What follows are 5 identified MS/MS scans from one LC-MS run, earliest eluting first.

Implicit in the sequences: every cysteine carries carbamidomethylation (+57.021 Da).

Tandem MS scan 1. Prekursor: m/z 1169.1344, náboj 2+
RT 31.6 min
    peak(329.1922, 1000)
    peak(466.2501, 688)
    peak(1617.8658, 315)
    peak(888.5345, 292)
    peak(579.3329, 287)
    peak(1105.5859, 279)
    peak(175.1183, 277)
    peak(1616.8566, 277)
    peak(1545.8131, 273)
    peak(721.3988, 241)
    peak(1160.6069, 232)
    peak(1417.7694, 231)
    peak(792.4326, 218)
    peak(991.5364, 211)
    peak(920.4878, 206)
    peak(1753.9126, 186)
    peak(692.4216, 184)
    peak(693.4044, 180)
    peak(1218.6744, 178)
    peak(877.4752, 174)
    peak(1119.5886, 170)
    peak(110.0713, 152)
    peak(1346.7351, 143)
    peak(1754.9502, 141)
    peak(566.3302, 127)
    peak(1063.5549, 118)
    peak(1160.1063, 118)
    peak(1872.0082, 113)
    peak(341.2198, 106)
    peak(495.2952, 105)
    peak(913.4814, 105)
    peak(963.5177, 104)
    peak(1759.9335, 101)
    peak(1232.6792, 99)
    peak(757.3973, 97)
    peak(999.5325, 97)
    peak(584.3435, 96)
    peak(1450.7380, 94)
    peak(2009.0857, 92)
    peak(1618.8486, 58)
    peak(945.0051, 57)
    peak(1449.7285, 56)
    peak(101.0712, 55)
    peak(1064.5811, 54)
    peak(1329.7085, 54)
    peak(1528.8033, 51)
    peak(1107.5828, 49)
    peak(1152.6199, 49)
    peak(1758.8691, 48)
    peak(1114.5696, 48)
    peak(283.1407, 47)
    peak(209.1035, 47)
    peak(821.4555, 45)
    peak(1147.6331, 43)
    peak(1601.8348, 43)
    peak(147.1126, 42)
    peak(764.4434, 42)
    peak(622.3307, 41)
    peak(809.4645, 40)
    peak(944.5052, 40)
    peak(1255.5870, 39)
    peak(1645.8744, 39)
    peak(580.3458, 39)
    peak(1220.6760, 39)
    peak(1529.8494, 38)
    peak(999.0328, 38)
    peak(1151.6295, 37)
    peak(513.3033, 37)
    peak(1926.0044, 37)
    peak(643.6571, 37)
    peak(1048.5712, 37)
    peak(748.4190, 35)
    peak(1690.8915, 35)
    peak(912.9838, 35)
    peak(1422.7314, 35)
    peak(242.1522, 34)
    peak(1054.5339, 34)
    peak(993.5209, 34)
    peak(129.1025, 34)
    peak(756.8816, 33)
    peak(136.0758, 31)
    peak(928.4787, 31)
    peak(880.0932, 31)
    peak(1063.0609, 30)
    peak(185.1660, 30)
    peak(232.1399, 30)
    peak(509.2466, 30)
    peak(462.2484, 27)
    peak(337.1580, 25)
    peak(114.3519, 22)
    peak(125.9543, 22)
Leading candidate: VLQATAHAQAQLGCPVIIHPGR [secure]
Peak assignments: 101.0712: immonium Q; 110.0713: immonium H; 175.1183: y1; 185.1660: a2; 209.1035: internal-AH; 232.1399: y2; 329.1922: y3; 341.2198: b3; 466.2501: y4; 495.2952: b5-H2O; 513.3033: b5; 566.3302: b6-H2O; 579.3329: y5; 584.3435: b6; 692.4216: y6; 693.4044: a7; 721.3988: b7; 764.4434: a8; 792.4326: b8; 877.4752: y16²⁺; 888.5345: y8; 912.9838: y17²⁺; 920.4878: b9; 963.5177: y18²⁺; 991.5364: b10; 999.0328: y19²⁺; 1048.5712: y9; 1054.5339: y20-NH3²⁺; 1063.0609: y20²⁺; 1105.5859: y10; 1119.5886: b11; 1160.1063: precursor-H2O²⁺; 1160.6069: precursor-NH3²⁺; 1218.6744: y11; 1232.6792: b12; 1329.7085: y12-NH3; 1346.7351: y12; 1417.7694: y13; 1449.7285: b14; 1450.7380: b14 isotope; 1528.8033: y14-NH3; 1545.8131: y14; 1616.8566: y15; 1617.8658: y15 isotope; 1645.8744: b16; 1753.9126: y16; 1872.0082: b18; 1926.0044: y18; 2009.0857: b19

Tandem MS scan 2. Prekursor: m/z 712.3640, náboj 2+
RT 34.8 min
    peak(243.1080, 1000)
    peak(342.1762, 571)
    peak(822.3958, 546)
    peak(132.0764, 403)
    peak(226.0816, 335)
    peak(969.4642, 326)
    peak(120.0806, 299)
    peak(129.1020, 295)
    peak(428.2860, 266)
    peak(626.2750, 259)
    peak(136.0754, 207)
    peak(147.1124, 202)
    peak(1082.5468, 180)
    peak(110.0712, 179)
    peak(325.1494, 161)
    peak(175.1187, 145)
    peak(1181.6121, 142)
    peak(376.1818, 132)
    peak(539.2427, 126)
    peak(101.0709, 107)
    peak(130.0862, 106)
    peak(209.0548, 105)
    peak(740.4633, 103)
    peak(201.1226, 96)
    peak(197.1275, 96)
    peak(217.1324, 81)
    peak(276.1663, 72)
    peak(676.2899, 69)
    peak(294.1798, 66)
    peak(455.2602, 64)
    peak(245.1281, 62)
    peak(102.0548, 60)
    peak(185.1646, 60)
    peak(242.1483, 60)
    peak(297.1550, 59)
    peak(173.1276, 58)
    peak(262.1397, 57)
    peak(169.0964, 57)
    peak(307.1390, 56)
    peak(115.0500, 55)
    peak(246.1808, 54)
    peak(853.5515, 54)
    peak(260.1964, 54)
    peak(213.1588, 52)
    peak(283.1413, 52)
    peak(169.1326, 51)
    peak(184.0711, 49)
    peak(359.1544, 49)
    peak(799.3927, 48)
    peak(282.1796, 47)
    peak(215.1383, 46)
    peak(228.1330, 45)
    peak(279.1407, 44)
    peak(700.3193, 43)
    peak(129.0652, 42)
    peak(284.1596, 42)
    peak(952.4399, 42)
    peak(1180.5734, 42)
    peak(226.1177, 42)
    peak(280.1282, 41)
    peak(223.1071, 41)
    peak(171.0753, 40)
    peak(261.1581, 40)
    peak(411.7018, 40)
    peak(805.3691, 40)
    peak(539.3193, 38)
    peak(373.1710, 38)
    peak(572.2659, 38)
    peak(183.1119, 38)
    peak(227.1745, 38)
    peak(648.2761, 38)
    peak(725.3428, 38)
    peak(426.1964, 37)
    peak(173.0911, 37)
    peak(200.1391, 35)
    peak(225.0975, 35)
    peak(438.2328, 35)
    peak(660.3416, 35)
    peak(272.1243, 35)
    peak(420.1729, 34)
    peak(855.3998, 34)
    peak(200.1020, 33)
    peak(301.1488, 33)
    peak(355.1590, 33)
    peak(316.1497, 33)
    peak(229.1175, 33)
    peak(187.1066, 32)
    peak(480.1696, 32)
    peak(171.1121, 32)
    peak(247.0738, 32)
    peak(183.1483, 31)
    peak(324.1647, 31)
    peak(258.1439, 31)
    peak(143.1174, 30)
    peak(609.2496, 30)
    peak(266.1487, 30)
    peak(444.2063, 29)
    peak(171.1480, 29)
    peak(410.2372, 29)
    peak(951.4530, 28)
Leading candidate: NQVIFPVSYNDK [secure]
Peak assignments: 101.0709: immonium Q; 120.0806: immonium F; 129.1020: y1-H2O; 130.0862: y1-NH3; 136.0754: immonium Y; 147.1124: y1; 169.0964: internal-VS-H2O; 169.1326: internal-PV-CO; 185.1646: internal-VI-CO; 187.1066: internal-VS; 197.1275: internal-PV; 200.1391: internal-QV-CO; 213.1588: internal-VI; 217.1324: internal-FP-CO; 225.0975: b2-H2O; 226.0816: b2-NH3; 228.1330: internal-QV; 243.1080: b2; 245.1281: internal-FP; 261.1581: internal-IF; 262.1397: y2; 266.1487: internal-PVS-H2O; 284.1596: internal-PVS; 324.1647: b3-H2O; 325.1494: b3-NH3; 342.1762: b3; 359.1544: y3-NH3; 376.1818: y3; 411.7018: y7²⁺; 438.2328: b4-NH3; 455.2602: b4; 480.1696: internal-SYND; 539.2427: y4; 609.2496: y5-NH3; 626.2750: y5; 676.2899: internal-PVSYND; 725.3428: y6; 805.3691: y7-NH3; 822.3958: y7; 951.4530: y8-H2O; 952.4399: y8-NH3; 969.4642: y8; 1082.5468: y9; 1181.6121: y10

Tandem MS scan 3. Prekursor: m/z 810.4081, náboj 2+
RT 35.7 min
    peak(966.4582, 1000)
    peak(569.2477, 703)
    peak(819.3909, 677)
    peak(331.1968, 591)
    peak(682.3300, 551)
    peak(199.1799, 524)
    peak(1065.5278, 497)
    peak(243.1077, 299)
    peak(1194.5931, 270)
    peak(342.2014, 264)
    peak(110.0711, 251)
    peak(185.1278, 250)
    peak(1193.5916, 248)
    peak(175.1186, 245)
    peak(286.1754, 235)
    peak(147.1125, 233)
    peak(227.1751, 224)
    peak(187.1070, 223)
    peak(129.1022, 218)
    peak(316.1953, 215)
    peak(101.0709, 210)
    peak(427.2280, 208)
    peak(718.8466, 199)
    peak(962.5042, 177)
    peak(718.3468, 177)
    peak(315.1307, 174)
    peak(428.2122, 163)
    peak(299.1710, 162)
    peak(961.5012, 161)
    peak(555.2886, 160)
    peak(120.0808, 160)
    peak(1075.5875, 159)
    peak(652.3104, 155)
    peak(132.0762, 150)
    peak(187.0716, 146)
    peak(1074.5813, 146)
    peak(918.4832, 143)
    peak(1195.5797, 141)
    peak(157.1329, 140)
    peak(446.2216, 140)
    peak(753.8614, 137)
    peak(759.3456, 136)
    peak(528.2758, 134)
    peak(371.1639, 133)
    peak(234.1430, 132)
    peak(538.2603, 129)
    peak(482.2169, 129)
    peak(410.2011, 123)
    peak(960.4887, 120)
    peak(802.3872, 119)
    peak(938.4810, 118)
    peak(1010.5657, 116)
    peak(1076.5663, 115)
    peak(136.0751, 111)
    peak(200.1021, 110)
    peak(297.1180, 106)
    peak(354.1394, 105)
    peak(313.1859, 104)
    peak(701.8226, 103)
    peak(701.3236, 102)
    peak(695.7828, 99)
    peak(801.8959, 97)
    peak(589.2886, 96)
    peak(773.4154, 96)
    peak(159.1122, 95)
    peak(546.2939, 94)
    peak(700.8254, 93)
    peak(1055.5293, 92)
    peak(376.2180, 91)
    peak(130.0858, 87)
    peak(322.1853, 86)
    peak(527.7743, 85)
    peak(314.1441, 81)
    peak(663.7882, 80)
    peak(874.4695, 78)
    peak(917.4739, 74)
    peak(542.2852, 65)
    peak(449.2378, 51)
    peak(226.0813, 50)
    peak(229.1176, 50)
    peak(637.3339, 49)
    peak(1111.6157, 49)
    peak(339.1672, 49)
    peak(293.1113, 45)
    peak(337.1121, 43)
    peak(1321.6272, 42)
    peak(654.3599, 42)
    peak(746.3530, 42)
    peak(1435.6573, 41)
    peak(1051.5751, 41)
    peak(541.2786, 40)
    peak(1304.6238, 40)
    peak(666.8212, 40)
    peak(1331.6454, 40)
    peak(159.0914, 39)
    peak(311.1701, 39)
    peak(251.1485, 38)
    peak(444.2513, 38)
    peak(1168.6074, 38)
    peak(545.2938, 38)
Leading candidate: LANQQVFHISCFR [secure]
Peak assignments: 101.0709: immonium Q; 110.0711: immonium H; 120.0808: immonium F; 157.1329: a2; 175.1186: y1; 185.1278: b2; 243.1077: internal-NQ; 251.1485: internal-HI; 299.1710: b3; 314.1441: internal-ANQ; 322.1853: y2; 371.1639: internal-NQQ; 410.2011: y6²⁺; 427.2280: b4; 482.2169: y3; 538.2603: b5-NH3; 555.2886: b5; 569.2477: y4; 637.3339: b6-NH3; 654.3599: b6; 682.3300: y5; 718.3468: y11²⁺; 718.8466: y11²⁺ isotope; 753.8614: y12²⁺; 801.8959: precursor-NH3²⁺; 819.3909: y6; 938.4810: b8; 966.4582: y7; 1051.5751: b9; 1065.5278: y8; 1193.5916: y9; 1194.5931: y9 isotope; 1304.6238: y10-NH3

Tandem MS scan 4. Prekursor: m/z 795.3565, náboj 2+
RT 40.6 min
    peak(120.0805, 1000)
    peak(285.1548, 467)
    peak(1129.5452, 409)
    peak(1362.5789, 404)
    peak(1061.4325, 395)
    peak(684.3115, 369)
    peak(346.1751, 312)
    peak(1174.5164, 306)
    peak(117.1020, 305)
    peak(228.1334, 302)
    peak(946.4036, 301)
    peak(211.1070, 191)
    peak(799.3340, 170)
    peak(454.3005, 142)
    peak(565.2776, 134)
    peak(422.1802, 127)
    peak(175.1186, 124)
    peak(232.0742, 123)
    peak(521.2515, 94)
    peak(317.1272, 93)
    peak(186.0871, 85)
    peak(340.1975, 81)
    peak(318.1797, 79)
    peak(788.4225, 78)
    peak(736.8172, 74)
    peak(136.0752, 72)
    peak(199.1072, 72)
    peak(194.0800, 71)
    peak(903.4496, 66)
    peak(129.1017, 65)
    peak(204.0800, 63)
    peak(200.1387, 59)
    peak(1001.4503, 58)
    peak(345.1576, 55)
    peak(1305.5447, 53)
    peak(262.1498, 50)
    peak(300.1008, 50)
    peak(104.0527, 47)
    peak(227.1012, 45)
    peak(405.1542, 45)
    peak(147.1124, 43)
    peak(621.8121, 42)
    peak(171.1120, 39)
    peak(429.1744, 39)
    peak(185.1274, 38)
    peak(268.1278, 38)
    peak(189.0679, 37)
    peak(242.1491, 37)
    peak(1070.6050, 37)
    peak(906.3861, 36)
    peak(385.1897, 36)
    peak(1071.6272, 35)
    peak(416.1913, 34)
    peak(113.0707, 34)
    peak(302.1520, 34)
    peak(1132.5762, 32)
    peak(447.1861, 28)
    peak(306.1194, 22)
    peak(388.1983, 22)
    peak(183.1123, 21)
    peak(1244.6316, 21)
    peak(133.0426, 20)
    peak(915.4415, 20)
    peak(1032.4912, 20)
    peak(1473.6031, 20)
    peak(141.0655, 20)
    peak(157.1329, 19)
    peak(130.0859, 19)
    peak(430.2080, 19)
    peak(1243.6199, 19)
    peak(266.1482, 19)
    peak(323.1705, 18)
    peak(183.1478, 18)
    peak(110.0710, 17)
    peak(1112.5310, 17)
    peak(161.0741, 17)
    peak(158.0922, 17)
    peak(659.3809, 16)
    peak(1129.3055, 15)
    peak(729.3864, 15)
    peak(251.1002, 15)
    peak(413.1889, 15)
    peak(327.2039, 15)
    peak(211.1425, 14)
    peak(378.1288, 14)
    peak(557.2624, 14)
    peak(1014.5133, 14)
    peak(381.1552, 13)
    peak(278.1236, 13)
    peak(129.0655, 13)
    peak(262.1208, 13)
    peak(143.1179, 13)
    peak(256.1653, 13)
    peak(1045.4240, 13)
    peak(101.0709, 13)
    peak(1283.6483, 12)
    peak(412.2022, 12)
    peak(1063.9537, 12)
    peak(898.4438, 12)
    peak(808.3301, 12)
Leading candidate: VQGMLDFDYVCSR [secure]
Peak assignments: 101.0709: immonium Q; 104.0527: immonium M; 120.0805: immonium F; 133.0426: immonium C(cam); 136.0752: immonium Y; 158.0922: y1-NH3; 161.0741: internal-GM-CO; 175.1186: y1; 186.0871: internal-QG; 189.0679: internal-GM; 200.1387: a2; 211.1070: b2-NH3; 228.1334: b2; 262.1498: y2; 268.1278: b3-NH3; 285.1548: b3; 302.1520: internal-GML; 317.1272: internal-QGM; 378.1288: internal-DFD; 388.1983: a4; 405.1542: y3-NH3; 416.1913: b4; 422.1802: y3; 430.2080: internal-QGML; 521.2515: y4; 684.3115: y5; 736.8172: y12-H2O²⁺; 799.3340: y6; 946.4036: y7; 1061.4325: y8; 1174.5164: y9; 1305.5447: y10; 1362.5789: y11; 1473.6031: y12-NH3

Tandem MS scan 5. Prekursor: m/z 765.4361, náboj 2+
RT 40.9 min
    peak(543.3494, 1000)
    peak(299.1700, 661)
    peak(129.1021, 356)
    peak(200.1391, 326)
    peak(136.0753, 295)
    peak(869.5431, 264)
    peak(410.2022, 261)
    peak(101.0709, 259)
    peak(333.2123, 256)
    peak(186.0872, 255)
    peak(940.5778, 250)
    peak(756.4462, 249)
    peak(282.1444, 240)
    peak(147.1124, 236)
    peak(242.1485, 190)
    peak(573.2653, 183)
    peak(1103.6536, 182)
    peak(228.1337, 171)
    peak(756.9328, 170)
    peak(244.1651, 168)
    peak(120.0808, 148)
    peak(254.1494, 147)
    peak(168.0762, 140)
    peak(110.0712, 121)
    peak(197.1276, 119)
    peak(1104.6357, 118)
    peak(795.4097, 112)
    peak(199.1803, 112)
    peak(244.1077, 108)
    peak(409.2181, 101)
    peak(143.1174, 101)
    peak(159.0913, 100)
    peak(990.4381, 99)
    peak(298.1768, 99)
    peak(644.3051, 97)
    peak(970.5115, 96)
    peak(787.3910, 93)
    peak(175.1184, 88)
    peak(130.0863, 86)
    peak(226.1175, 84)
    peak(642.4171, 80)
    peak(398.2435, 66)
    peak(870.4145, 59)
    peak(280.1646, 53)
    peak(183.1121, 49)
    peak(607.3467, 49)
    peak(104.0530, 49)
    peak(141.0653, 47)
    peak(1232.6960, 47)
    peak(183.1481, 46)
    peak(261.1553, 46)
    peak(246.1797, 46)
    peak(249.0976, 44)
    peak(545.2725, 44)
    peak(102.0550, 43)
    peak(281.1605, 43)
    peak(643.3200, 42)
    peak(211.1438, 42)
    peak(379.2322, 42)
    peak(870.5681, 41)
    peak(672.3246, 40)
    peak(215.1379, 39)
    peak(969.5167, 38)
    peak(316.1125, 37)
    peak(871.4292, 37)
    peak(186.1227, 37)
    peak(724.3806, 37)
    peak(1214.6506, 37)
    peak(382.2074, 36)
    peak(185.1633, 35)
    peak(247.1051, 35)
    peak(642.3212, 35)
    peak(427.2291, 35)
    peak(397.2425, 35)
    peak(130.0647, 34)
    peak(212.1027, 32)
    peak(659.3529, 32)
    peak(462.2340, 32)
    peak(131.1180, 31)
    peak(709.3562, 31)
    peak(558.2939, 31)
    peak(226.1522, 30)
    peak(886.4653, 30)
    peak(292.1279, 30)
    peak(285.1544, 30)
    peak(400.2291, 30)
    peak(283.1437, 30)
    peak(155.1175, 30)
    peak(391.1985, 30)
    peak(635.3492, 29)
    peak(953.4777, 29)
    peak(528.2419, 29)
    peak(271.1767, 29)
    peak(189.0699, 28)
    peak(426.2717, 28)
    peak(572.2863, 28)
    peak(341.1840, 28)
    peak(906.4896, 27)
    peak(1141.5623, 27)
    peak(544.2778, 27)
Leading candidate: QGLQYALNVPISVK [secure]
Peak assignments: 101.0709: a1; 129.1021: y1-H2O; 130.0863: y1-NH3; 136.0753: immonium Y; 147.1124: y1; 168.0762: b2-H2O; 183.1481: internal-PI-CO; 186.0872: b2; 197.1276: internal-VP; 200.1391: internal-LN-CO; 211.1438: internal-PI; 228.1337: internal-LN; 242.1485: internal-LQ; 246.1797: y2; 271.1767: a3; 280.1646: internal-PIS-H2O; 281.1605: b3-H2O; 282.1444: b3-NH3; 292.1279: internal-QY; 298.1768: internal-PIS; 299.1700: b3; 333.2123: y3; 397.2425: internal-VPIS; 409.2181: b4-H2O; 410.2022: b4-NH3; 426.2717: y8-H2O²⁺; 427.2291: b4; 462.2340: internal-GLQY; 543.3494: y5; 572.2863: b5-H2O; 573.2653: b5-NH3; 607.3467: y11-H2O²⁺; 642.4171: y6; 643.3200: b6-H2O; 644.3051: b6-NH3; 869.5431: y8; 871.4292: b8-NH3; 940.5778: y9; 969.5167: b9-H2O; 1103.6536: y10

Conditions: The sample analysed here came from Homo sapiens. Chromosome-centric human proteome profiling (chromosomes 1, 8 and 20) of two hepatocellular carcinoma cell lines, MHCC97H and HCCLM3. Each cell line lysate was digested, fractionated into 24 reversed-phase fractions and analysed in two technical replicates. Experimental condition: run type: fraction series; strain: HCCLM3; material: cells; health: hepatocellular carcinoma; method: Q Exactive, data-dependent LC-MS/MS. Fragmentation mode: HCD.